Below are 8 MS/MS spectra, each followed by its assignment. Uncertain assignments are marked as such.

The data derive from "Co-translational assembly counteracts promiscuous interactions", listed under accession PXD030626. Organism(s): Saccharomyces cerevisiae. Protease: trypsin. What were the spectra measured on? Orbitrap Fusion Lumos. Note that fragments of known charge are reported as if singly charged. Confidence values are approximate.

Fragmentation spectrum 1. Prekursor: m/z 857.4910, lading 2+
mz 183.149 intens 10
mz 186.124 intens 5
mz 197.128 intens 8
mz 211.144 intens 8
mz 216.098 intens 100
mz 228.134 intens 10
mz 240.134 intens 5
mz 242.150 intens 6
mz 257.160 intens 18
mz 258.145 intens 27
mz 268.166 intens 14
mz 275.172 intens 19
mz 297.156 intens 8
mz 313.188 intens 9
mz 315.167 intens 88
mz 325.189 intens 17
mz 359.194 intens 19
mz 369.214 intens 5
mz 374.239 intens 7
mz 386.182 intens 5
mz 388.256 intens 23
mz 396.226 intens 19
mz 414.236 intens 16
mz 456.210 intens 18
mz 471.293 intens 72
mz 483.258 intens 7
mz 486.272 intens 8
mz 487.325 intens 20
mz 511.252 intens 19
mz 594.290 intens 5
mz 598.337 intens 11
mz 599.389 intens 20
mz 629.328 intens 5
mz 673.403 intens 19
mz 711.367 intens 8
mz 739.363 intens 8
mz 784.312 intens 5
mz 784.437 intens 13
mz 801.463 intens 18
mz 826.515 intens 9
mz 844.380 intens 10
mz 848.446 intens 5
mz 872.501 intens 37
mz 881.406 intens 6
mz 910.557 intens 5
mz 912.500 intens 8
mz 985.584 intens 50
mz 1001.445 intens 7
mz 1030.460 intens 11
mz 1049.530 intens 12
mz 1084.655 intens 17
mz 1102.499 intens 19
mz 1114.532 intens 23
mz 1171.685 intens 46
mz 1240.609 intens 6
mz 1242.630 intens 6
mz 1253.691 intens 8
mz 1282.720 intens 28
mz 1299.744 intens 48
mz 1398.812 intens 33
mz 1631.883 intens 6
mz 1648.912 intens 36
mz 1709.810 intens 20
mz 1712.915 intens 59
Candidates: none found

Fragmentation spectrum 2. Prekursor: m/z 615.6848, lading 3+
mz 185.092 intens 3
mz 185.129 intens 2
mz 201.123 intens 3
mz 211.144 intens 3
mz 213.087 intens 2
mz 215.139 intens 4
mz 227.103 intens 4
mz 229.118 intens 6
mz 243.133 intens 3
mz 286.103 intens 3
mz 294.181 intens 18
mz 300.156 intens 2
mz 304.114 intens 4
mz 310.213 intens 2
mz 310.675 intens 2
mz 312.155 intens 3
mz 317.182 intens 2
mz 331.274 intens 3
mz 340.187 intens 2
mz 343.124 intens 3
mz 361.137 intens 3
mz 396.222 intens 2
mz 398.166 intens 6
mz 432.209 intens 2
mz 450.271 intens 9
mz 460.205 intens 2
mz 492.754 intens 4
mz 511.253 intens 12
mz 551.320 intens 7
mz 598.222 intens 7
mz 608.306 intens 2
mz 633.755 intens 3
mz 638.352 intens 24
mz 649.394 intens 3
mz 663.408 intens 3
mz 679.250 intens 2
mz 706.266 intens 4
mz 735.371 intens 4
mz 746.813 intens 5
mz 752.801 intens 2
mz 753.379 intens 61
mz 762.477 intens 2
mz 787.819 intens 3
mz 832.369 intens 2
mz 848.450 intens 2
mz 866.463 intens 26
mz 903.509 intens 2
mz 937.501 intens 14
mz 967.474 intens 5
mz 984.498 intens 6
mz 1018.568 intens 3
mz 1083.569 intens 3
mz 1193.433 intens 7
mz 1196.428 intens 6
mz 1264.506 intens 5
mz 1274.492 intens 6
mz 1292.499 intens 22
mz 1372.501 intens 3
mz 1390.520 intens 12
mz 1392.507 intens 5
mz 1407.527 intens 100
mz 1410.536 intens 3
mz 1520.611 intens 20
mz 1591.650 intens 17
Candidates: no reliable match

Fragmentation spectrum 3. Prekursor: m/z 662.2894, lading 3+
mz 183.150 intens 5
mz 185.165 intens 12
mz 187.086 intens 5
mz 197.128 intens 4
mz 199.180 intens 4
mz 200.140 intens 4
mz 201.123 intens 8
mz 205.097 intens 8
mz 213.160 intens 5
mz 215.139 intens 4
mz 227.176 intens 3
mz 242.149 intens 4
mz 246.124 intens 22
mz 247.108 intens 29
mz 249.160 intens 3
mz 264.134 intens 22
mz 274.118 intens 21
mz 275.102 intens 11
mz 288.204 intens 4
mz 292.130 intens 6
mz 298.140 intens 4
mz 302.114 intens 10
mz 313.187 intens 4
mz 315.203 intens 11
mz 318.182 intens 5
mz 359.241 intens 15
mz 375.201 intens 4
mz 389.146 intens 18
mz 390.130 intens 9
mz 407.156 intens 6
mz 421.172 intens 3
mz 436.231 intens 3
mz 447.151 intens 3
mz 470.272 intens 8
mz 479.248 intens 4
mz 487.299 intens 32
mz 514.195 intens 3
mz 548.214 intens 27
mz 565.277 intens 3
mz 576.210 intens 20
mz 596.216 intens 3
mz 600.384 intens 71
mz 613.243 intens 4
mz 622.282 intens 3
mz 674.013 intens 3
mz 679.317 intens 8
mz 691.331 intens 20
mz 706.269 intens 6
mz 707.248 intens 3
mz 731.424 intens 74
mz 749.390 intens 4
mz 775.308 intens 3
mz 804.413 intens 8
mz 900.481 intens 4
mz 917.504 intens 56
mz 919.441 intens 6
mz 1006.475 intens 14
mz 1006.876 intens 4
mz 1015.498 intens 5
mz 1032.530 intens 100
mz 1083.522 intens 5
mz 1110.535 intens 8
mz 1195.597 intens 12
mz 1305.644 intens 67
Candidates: no confident match

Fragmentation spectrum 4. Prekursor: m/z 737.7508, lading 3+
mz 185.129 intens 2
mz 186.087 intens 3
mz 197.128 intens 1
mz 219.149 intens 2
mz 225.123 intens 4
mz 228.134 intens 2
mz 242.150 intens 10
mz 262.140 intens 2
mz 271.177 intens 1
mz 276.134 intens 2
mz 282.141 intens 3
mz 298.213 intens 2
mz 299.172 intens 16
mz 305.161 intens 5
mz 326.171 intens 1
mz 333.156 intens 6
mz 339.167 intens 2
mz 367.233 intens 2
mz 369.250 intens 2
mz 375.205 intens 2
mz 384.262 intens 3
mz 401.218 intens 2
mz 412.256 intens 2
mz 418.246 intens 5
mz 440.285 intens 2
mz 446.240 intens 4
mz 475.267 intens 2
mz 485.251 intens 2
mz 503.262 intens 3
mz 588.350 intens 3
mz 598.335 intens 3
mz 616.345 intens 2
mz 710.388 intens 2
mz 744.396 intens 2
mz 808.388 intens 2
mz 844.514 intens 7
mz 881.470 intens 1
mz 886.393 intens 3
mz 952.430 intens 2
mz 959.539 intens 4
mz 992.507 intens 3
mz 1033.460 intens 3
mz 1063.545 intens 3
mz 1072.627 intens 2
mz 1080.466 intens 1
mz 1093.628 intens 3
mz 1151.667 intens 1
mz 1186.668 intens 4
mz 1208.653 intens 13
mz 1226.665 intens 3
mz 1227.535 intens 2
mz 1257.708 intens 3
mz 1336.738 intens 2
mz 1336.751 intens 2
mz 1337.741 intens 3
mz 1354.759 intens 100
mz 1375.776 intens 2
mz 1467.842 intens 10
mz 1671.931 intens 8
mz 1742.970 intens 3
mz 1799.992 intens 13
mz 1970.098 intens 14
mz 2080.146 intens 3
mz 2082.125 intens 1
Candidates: unassigned

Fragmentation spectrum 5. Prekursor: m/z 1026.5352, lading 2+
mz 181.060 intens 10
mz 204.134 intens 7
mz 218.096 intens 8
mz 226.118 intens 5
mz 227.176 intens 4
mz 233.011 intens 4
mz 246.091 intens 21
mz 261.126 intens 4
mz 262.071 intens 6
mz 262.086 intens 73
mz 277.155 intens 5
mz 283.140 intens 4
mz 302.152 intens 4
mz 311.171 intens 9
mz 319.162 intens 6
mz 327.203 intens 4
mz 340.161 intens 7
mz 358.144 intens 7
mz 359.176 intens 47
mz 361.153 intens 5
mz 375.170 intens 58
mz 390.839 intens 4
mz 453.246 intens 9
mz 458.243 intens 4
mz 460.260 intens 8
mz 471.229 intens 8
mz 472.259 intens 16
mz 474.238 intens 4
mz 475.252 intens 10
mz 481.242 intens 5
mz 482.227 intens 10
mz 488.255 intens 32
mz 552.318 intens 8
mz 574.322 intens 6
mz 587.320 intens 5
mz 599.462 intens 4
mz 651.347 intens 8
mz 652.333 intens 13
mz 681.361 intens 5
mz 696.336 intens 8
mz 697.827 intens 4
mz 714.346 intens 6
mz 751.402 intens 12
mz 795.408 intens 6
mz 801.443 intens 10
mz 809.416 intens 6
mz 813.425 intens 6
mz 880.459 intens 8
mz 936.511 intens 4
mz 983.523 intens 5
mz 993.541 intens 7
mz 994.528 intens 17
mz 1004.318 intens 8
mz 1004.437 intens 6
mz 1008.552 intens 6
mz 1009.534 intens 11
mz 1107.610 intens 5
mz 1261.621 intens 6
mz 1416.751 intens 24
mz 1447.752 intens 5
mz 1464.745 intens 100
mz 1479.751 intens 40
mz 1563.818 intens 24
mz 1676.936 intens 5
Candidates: no confident match

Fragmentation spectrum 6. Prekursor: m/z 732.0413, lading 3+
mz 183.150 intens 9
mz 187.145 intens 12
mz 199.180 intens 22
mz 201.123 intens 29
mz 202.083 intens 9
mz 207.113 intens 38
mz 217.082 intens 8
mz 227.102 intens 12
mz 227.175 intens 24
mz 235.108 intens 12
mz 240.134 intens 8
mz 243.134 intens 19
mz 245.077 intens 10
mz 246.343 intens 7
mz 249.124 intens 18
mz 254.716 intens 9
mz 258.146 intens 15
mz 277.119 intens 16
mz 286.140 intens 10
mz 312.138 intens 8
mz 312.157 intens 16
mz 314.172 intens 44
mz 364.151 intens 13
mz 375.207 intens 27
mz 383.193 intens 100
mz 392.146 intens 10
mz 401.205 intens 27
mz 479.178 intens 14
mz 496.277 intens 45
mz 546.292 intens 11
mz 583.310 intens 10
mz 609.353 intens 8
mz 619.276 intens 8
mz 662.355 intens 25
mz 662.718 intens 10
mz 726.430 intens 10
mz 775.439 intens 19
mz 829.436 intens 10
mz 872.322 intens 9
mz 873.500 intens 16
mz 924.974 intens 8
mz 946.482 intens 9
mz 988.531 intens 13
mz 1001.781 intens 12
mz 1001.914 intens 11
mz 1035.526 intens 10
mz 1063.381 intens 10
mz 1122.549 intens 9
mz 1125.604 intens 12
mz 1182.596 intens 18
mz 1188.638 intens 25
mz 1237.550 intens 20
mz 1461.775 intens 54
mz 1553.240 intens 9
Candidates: no reliable match

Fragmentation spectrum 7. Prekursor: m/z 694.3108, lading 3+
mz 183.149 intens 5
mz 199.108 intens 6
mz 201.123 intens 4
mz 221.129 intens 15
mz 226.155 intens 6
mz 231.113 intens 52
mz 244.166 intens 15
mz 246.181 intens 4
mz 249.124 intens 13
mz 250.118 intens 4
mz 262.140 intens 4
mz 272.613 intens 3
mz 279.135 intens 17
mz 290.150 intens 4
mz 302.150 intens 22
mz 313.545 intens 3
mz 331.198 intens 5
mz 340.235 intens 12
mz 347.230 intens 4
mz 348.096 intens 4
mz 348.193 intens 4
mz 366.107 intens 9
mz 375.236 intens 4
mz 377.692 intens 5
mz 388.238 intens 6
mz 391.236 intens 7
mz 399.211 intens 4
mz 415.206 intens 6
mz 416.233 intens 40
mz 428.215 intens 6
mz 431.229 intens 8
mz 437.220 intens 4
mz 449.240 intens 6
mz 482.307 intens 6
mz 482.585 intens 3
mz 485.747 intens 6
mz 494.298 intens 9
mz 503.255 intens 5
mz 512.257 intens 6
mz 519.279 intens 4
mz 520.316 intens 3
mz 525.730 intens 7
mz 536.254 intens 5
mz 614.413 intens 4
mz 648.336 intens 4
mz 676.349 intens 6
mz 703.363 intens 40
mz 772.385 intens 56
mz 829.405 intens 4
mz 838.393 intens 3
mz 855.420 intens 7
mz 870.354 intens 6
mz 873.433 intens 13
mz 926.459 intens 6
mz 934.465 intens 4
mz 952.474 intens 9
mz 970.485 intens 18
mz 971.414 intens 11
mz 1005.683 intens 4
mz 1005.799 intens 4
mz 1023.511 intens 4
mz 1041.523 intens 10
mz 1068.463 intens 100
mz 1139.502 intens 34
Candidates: no confident match

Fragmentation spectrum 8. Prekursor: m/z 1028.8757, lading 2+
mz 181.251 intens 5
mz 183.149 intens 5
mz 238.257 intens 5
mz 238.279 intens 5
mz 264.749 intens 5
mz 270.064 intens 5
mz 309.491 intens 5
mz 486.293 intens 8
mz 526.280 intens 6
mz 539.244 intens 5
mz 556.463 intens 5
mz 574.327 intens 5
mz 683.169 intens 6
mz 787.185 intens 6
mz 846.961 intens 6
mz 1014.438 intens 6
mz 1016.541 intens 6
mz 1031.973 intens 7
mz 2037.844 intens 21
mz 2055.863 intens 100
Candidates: unassigned